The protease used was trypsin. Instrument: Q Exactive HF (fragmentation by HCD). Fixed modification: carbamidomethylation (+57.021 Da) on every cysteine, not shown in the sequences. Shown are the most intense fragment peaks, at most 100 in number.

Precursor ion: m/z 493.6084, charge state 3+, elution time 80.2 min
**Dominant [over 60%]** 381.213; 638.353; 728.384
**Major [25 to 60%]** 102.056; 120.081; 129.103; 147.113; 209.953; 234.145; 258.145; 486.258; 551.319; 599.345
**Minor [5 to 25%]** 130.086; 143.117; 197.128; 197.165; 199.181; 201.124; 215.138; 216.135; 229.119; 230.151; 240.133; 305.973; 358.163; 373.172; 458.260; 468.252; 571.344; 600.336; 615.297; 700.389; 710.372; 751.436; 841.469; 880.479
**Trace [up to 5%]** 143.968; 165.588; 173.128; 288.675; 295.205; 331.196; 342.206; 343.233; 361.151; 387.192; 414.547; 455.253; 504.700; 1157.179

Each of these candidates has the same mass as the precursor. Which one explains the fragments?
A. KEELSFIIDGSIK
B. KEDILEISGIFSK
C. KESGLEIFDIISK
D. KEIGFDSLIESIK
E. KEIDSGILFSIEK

KEDILEISGIFSK, option B.

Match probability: 99%
Matched peaks:
102.056: imm. E
120.081: imm. F
129.103: y1-H2O
130.086: y1-NH3
147.113: y1
173.128: int(IS-CO)
201.124: int(IS)
216.135: y2-H2O
229.119: int(DI)
230.151: a2
234.145: y2
240.133: b2-H2O
258.145: b2
358.163: int(EDI)
373.172: b3
381.213: y3
458.260: a4
486.258: b4
551.319: y5
571.344: a5
599.345: b5
638.353: y6
700.389: a6
710.372: b6-H2O
728.384: b6
751.436: y7
841.469: b7
880.479: y8